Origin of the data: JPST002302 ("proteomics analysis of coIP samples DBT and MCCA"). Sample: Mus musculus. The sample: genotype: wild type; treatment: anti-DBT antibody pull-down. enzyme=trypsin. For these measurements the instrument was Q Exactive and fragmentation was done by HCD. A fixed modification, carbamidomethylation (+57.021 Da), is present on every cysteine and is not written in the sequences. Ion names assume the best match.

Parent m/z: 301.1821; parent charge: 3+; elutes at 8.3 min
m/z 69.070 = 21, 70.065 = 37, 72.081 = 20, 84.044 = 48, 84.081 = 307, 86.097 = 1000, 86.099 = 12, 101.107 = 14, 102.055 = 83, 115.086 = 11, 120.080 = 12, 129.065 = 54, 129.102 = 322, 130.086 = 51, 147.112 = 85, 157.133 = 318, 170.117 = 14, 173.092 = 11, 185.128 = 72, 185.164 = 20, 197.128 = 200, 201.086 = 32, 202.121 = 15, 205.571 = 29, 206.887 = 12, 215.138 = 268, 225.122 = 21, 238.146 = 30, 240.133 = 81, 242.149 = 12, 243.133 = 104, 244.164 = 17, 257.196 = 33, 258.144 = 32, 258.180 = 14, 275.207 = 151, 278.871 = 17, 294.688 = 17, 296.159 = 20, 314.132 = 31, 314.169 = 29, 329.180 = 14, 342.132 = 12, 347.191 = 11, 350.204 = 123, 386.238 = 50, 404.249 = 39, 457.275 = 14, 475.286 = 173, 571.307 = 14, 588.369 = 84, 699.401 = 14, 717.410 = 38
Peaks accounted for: [(84.044, "Imm-E-H2O"), (84.081, "Imm-K-NH3"), (86.097, "Imm-L/I"), (101.107, "Imm-K"), (102.055, "Imm-E"), (129.102, "y1-H2O"), (130.086, "y1-NH3"), (147.112, "y1"), (157.133, "a2"), (173.092, "internal-AE-CO"), (185.128, "b2"), (201.086, "internal-AE"), (215.138, "internal-LE-CO"), (225.122, "internal-LE-H2O"), (238.146, "y4 2+"), (240.133, "internal-EK-H2O"), (243.133, "internal-LE"), (257.196, "y2-H2O"), (258.144, "internal-EK"), (258.180, "y2-NH3"), (275.207, "y2"), (294.688, "y5 2+"), (296.159, "b3-H2O"), (314.169, "b3"), (329.180, "internal-AEK"), (350.204, "y6-H2O 2+"), (386.238, "y3-H2O"), (404.249, "y3"), (457.275, "y4-H2O"), (475.286, "y4"), (588.369, "y5"), (699.401, "y6-H2O"), (717.410, "y6")]
Possible sequences:
1. ALEIAEKK 99%
PTMs: none; Share of listed intensity explained: 87%; Bond coverage: 6 of 7; Protein match: Glycogen debranching enzyme (Agl, F8VPN4); Residues: 1400-1407; Organism: Mus musculus; Observed mass: 900.524 Da; Residues whose order the peaks leave open: A1-L2